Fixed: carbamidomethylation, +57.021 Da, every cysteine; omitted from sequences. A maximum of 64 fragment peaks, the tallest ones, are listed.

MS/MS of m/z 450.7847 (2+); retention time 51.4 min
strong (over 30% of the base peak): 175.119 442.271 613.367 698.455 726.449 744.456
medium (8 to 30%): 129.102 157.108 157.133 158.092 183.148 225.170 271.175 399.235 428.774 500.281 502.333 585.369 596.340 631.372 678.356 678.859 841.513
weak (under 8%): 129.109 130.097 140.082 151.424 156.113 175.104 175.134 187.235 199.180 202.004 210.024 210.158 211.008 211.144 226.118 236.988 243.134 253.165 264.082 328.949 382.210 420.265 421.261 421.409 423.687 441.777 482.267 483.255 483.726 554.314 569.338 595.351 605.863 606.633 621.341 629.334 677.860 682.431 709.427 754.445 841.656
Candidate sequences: none found
Neutral mass: 899.555 Da

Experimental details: Species: Homo sapiens. The sample: strain: HEK 293 Jump In T-REx; material: cells; genotype: overexpression of strep-HA-tagged SLC15A3; treatment: doxycycline induction; dose: 1 µg/mL doxycycline; time: 24 h induction; medium: high-glucose DMEM with 10% FBS; extract: StrepTactin affinity purification. The digest was prepared with trypsin. Acquisition: HCD on Q Exactive.